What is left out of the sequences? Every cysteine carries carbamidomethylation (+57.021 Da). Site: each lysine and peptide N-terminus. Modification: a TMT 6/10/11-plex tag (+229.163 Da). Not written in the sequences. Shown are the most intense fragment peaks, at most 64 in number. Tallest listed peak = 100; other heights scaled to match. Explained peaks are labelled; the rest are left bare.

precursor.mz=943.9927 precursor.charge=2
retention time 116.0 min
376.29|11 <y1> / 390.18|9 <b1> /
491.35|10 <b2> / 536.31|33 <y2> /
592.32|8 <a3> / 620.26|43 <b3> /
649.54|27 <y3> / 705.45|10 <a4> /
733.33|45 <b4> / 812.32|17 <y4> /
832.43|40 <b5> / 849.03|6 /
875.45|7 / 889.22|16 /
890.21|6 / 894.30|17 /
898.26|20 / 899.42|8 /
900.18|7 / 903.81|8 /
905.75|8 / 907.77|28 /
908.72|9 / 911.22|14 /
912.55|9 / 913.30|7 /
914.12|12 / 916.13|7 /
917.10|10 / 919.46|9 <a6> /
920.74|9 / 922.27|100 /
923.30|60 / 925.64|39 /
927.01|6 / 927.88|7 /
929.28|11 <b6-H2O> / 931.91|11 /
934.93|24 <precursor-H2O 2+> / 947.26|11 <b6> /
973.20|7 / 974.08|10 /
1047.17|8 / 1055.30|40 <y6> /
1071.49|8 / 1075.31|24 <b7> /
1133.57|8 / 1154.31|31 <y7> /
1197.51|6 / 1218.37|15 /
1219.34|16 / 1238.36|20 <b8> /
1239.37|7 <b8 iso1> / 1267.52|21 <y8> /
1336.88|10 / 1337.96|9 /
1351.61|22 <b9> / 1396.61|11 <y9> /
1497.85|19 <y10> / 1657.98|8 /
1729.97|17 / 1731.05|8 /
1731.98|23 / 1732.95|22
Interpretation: CTEIVDQYICK (0.99)
Modifications: only the fixed ones; Calculated mass: 1885.9684 Da; Matched intensity: 45%; Bond coverage: 10 of 10; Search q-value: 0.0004; Protein: Protein Wnt-5b (WNT5B, Q9H1J7); Measured neutral mass: 1885.971 Da; Order taken from the database: none

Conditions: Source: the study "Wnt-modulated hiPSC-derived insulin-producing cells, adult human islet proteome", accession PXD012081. Sample from Homo sapiens. The sample: run type: fraction series; material: hiPSC-derived pancreatic endocrine cells and adult pancreatic islets (mixed in TMT pool); extract: basic pH reversed-phase peptide fraction. Peptides were generated by digestion with trypsin. The instrument was Orbitrap Fusion, and the fragmentation method was CID. Low-resolution MS/MS; allow 0.5 m/z on fragment masses.